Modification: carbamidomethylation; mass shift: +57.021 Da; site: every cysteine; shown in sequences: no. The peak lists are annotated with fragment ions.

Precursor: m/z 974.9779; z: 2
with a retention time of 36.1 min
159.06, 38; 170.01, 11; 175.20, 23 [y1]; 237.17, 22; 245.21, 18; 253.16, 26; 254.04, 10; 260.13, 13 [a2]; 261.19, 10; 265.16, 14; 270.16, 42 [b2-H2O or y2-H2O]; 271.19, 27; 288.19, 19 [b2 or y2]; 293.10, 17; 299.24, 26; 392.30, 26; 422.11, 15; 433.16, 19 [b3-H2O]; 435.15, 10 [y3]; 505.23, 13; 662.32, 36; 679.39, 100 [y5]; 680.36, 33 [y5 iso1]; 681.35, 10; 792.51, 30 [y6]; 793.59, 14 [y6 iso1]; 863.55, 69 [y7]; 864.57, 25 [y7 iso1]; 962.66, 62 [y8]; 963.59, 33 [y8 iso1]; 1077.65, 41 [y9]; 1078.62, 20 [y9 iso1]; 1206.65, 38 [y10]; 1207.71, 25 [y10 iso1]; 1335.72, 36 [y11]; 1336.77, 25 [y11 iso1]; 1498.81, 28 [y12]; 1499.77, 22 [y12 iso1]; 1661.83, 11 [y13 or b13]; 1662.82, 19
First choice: WTYYEEDVALPFFIR - very high, 98%
Formula: C96H129N19O25 | Theoretical neutral mass: 1947.9407 Da | Backbone bonds with an ion: 10 of 14 | Taxon: Chlamydomonas reinhardtii | Residues the ladder does not order: W1-Y3, P11-F12, F13-I14

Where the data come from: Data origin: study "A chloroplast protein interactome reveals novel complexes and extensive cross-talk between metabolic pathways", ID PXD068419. Organism: Chlamydomonas reinhardtii. Sample details: material: cells; genotype: expressing Venus-3xFLAG-tagged chloroplast protein; treatment: anti-FLAG affinity purification; medium: TP medium, air bubbling, 150 umol photons m-2 s-1 light; extract: FLAG pull-down eluate, in-gel tryptic digest. The enzyme used for digestion was trypsin. The measurements were made on Orbitrap Fusion Lumos. Fragments were measured at unit resolution, so match them within 0.5 m/z.